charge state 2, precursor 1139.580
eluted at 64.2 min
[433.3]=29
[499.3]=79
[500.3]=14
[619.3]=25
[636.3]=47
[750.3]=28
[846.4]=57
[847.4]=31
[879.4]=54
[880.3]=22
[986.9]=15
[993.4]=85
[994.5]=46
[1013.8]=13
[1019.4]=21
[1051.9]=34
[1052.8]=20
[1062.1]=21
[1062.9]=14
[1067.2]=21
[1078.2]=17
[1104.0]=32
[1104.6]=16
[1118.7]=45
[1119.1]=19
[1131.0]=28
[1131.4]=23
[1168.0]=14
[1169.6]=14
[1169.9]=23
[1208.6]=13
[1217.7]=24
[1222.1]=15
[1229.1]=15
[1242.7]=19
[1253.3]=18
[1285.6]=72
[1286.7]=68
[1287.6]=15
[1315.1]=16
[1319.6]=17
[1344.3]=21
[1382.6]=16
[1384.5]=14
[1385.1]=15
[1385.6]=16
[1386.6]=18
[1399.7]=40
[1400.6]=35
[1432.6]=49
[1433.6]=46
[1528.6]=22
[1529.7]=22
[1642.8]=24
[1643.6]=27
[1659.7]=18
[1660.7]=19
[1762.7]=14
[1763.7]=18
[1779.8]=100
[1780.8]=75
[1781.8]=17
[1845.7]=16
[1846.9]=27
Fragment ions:
- 499.3: y4
- 636.3: y5 +H
- 846.4: y7 +PI
- 1285.6: y11
- 1399.7: y12 +N
- 1528.6: y13 +E
- 1659.7: y14 +M
- 1845.7: y15 +W
- 433.3: b1 +(tmtpro)-Q
- 619.3: b2 +W
- 750.3: b3 +M
- 879.4: b4 +E
- 993.4: b5 +N
- 1432.6: b9
- 1529.7: b10 +P
- 1642.8: b11 +I
- 1779.8: b12 +H
- 1382.6: y12-NH3
- 500.3: y4 13C
- 847.4: y7 13C
- 880.3: b4 13C
- 994.5: b5 13C
- 1286.7: y11 13C
- 1400.6: y12 13C
- 1433.6: b9 13C
- 1643.6: b11 13C
- 1660.7: y14 13C
- 1780.8: b12 13C
Peptide: (tmtpro)-QWMENPNNNPIHPNLR
Reliability: 99%
Molecular formula: C93[13C]7H153N29[15N]2O28S
Theoretical neutral mass: 2277.1398 Da
Share of listed intensity explained: 62%
Protein's organism: Macaca mulatta

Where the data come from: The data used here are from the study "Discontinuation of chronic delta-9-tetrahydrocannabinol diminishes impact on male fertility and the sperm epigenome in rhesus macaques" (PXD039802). This one is from Macaca mulatta. Recorded for this sample: run type: fraction series; material: seminal fluid; mixed conditions: pre-THC, moderate THC, heavy THC and post-discontinuation samples plus pooled reference. Proteins were digested with trypsin. What were the spectra measured on? Orbitrap Fusion. Low-resolution MS/MS; allow 0.5 m/z on fragment masses.